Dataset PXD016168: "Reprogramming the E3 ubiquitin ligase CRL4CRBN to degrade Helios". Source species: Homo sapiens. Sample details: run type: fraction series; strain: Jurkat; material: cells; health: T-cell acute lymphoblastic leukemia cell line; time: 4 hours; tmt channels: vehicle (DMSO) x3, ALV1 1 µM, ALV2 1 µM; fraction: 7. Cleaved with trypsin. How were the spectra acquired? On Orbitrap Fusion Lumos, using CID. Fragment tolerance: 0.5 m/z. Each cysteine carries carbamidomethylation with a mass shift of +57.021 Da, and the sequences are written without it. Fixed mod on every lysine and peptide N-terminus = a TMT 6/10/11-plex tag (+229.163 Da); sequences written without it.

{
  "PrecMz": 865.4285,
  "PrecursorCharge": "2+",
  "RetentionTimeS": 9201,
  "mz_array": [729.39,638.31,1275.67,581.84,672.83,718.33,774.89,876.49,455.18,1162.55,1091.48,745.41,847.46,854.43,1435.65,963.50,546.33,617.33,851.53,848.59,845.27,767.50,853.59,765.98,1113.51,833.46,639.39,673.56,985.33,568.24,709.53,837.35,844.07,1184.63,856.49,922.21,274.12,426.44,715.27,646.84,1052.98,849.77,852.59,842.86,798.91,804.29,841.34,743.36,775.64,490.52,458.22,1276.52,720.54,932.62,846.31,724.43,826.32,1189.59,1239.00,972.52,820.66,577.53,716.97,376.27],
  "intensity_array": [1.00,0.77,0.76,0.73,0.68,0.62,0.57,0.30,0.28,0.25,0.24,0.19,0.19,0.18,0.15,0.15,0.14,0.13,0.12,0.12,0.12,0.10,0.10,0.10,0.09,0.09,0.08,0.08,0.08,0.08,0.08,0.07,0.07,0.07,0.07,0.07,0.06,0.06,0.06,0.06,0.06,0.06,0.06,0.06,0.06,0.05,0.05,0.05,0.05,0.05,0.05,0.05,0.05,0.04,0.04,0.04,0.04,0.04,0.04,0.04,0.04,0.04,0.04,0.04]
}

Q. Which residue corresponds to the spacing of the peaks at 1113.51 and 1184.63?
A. The gap comes to 71.12. The residue that fits is alanine (A), residue mass 71.04.

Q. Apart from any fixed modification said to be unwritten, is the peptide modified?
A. No, there is none to report.

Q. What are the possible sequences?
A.
1) GSTAAQMSQALCLY - 0.99

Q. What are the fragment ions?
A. 455.18 -> y3, 568.24 -> y4, 767.50 -> y6, 854.43 -> y7, 985.33 -> y8, 1113.51 -> y9, 1184.63 -> y10, 546.33 -> b4, 617.33 -> b5, 745.41 -> b6, 876.49 -> b7, 963.50 -> b8, 1091.48 -> b9, 1162.55 -> b10, 1275.67 -> b11, 1435.65 -> b12, 837.35 -> y7-NH3, 458.22 -> b3-NH3, 856.49 -> p-H2O(2+), 1276.52 -> b11+i

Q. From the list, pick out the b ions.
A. b4, b5, b6, b7, b8, b9, b10, b11 and b12.

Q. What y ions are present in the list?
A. y3, y4, y6, y7, y8, y9 and y10.

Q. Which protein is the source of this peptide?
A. Serpin B8 (SERPINB8, P50452), residues 48 to 61.

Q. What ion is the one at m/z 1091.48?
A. The signal at m/z 1091.48 is annotated b9: the first 9 residues (GSTAAQMSQ), charge 1+.